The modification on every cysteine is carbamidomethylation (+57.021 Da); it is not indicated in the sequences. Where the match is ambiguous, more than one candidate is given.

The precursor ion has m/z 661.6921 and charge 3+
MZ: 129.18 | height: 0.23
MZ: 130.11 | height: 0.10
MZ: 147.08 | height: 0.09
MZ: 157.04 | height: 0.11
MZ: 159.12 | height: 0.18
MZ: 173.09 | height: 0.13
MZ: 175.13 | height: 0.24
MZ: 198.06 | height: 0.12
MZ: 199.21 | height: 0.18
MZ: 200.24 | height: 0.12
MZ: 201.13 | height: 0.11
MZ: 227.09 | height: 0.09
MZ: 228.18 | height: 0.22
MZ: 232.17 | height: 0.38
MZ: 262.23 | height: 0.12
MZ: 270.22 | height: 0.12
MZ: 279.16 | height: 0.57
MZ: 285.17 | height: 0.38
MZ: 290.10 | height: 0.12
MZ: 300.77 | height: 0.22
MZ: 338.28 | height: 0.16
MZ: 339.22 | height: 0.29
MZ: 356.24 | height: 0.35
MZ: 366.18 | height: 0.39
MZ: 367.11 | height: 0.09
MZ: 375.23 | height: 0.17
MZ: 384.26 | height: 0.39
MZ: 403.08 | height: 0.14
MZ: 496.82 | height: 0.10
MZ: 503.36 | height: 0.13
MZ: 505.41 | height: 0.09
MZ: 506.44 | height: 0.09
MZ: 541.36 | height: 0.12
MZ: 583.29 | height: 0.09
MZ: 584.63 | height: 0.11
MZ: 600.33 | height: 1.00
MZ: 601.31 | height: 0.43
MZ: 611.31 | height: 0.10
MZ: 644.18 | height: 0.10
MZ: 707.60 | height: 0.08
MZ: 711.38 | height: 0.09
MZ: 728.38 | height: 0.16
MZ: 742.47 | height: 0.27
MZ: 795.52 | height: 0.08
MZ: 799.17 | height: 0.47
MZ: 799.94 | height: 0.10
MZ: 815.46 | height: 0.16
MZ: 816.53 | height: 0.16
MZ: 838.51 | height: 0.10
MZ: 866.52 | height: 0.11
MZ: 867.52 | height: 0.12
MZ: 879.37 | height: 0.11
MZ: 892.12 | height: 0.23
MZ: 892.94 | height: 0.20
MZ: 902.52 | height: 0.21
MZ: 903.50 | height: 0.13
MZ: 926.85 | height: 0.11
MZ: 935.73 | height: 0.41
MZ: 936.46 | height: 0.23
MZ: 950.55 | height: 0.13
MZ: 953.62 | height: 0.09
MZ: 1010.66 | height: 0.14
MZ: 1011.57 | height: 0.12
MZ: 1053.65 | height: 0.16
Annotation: 175.13 [y1 +R], 262.23 [y2 +S], 375.23 [y3 +L], 503.36 [y4 +Q], 600.33 [y5 +P], 300.77 [y5 2+], 728.38 [y6 +Q], 815.46 [y7 +S], 902.52 [y8 +S], 935.73 [y18 2+], 227.09 [b2 +LL], 611.31 [b5 +DRL], 795.52 [b7 +PS], 866.52 [b8 +A], 953.62 [b9 +S], 1010.66 [b10 +G], 541.36 [b11 2+ +A], 711.38 [y6-NH3], 496.82 [b10-H2O 2+], 199.21 [a2], 838.51 [a8], 601.31 [y5 isotope], 903.50 [y8 isotope]
Best candidate: LLDRLPSASGASSQPQLSR
How sure: high, 99%
Modifications: none
Elemental formula: C83H143N27O29
Error: -0.0 ppm
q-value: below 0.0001
Protein: Chaperone protein ClpB (clpB, I7G296)
Protein's organism: Mycolicibacterium smegmatis
Order not fixed by the main ion series: D3-L5, P6-S7

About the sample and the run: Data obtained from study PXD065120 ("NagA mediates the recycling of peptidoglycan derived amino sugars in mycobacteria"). Material from Mycolicibacterium smegmatis was analysed. Conditions of this sample: material: whole cells; medium: Middlebrook 7H9; time: mid-exponential phase (OD600 0.8); genotype: nagA deletion mutant. The protein sample was treated with trypsin for digestion. For these measurements the instrument was Orbitrap Fusion. Low-resolution MS/MS; allow 0.5 m/z on fragment masses.